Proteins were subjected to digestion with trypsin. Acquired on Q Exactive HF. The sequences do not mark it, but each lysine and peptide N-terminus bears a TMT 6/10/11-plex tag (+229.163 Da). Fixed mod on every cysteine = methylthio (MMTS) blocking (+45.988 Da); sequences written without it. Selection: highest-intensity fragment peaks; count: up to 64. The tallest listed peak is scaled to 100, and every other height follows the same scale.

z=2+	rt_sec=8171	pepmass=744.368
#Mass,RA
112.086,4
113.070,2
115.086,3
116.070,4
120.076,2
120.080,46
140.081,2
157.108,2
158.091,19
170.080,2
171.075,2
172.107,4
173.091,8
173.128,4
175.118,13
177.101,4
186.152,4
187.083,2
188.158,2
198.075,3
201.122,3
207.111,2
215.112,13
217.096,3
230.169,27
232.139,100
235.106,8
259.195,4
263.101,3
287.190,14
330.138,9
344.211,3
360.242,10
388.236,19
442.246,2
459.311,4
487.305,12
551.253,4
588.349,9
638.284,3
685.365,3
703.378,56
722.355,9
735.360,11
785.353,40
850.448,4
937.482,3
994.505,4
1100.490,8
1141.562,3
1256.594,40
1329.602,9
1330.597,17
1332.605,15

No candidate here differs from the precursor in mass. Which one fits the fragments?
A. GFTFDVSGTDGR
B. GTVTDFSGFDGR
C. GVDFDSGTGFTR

The answer is GTVTDFSGFDGR, option B.

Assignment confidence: 99%
Marked peaks:
m/z 232.139: y2
m/z 703.378: b5
m/z 120.080: imm F
m/z 785.353: y7
m/z 1256.594: b10
m/z 230.169: intact tag
m/z 388.236: b2
m/z 158.091: y1-NH3
m/z 287.190: b1
m/z 175.118: y1
m/z 215.112: y2-NH3
m/z 487.305: b3
m/z 735.360: prec-H2O^2
m/z 360.242: a2
m/z 330.138: y3-NH3
m/z 588.349: b4
m/z 235.106: internal FS
m/z 1100.490: y10
m/z 994.505: b8
m/z 112.086: imm R-NH3
m/z 551.253: y5
m/z 173.128: internal TV-CO
m/z 850.448: b6
m/z 459.311: a3
m/z 259.195: a1
m/z 937.482: b7
m/z 638.284: y6
m/z 1141.562: b9
m/z 217.096: internal FS-H2O
m/z 201.122: internal TV
m/z 263.101: internal DF
m/z 685.365: b5-H2O
m/z 207.111: internal FS-CO
m/z 157.108: y1-H2O